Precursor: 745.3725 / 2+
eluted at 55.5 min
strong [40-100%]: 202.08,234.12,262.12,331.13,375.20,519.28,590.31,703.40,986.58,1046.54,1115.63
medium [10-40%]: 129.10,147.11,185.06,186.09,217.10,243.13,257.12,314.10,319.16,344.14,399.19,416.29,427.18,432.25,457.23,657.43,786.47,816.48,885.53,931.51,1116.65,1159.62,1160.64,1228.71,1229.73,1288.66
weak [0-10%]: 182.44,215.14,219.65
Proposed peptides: {"SNELDDLLASLGDK": "very strong, 99%"}
Mods: none; Formula: C62H104N16O26; Calculated mass: 1488.7308 Da; Matched intensity: 55%; From protein: J protein JJJ1 (JJJ1, P53863); Position in protein: 487-500; Observed mass: 1488.730 Da; Stretches of unproven order: S1-N2, G12-D13
Matched peaks: 1046.54 -> y(10) | 202.08 -> b(2) | 590.31 -> y(6) | 519.28 -> y(5) | 331.13 -> b(3) | 703.40 -> y(7) | 1159.62 -> y(11) | 931.51 -> y(9) | 314.10 -> b(3)-17 | 185.06 -> b(2)-17 | 319.16 -> y(3) | 432.25 -> y(4) | 816.48 -> y(8) | 1288.66 -> y(12) | 457.23 -> int LDDL | 147.11 -> y(1) | 129.10 -> y(1)-18 | 344.14 -> int LDD | 243.13 -> int EL | 427.18 -> b(4)-17 | 215.14 -> int EL-28

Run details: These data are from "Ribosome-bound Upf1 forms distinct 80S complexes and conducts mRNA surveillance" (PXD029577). Sample origin: Saccharomyces cerevisiae. Sample conditions: method: Orbitrap Fusion Lumos, C-terminal FLAG tag dataset. The protease here was trypsin.